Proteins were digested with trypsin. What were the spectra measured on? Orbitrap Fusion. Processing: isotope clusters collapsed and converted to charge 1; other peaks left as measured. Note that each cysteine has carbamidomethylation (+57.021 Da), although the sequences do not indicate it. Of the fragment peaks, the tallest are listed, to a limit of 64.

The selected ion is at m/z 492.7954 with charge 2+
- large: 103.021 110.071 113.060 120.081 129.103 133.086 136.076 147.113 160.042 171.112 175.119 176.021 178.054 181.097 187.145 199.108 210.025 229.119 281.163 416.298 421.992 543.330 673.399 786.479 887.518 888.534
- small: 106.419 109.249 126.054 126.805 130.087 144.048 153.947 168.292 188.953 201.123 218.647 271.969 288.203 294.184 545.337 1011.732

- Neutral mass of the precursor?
  Neutral mass = 2 × (m/z − 1.00728) = 983.576 Da.

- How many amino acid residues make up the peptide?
  Residues: 8.

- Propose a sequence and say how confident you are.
  PTLQELRK
Certainty: 98%

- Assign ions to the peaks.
  147.113 y1, 416.298 y3, 545.337 y4, 673.399 y5, 786.479 y6, 887.518 y7, 199.108 b2, 129.103 y1-H2O, 130.087 y1-NH3, 181.097 b2-H2O, 294.184 b3-H2O, 171.112 a2